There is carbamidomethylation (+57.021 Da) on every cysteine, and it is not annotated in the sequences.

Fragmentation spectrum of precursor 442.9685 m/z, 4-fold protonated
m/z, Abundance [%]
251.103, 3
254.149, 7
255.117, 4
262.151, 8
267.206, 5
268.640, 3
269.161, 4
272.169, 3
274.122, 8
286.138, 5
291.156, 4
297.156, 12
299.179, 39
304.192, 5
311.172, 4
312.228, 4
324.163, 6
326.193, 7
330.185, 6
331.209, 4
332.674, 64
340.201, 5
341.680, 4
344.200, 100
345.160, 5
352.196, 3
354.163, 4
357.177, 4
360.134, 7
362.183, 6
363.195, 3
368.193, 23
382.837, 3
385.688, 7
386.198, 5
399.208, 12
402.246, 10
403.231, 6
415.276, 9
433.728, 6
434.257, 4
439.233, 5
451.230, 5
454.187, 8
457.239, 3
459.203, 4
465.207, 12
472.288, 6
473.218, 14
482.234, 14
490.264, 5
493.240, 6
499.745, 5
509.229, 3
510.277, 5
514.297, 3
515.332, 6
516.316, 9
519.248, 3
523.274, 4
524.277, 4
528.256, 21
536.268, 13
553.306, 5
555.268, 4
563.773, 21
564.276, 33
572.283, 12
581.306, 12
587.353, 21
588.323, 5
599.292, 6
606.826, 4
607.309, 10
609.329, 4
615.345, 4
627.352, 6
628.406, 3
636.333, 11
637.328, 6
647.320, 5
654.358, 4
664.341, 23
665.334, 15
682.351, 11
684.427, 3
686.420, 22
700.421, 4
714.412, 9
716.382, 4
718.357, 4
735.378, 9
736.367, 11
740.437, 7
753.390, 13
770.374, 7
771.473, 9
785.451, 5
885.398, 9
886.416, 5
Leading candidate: ICAQVAAGLDYAHHSR (high)
Modifications: only the fixed ones | Molecular formula: C75H117N25O23S | Error: -1.5 ppm | Cleavages seen: 13 of 15 | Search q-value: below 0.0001 | Precursor neutral mass: 1767.845 Da
Ion assignments: y(2) 262.151, y(4)++ 268.640, b(2) 274.122, b(3) 345.160, y(6)++ 385.688, y(3) 399.208, b(4) 473.218, y(8)++ 499.745, y(4)-NH3 519.248, y(9)++ 528.256, y(4) 536.268, y(10)++ 563.773, b(5) 572.283, y(11)++ 599.292, y(5) 607.309, y(6) 770.374, y(7) 885.398
Likely co-fragmented peptide: GPAAANVTAL/2 at m/z 442.75, with b(4) 297.156, b(5) 368.193, b(6) 482.234, b(7) 581.306, b(8) 682.351, b(9) 753.390

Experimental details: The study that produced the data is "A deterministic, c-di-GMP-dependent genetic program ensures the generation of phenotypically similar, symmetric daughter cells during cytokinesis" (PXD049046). Source species: Myxococcus xanthus. The sample: material: cells; treatment: biotin 100 µM and cephalexin 35 µg/ml; time: 4 h; medium: 1% CTT liquid medium; extract: streptavidin enrichment of biotinylated proteins, on-bead tryptic digest. The peptides come from proteins digested with trypsin. The peptide ions were fragmented by HCD; the mass spectrometer was Orbitrap Exploris 480.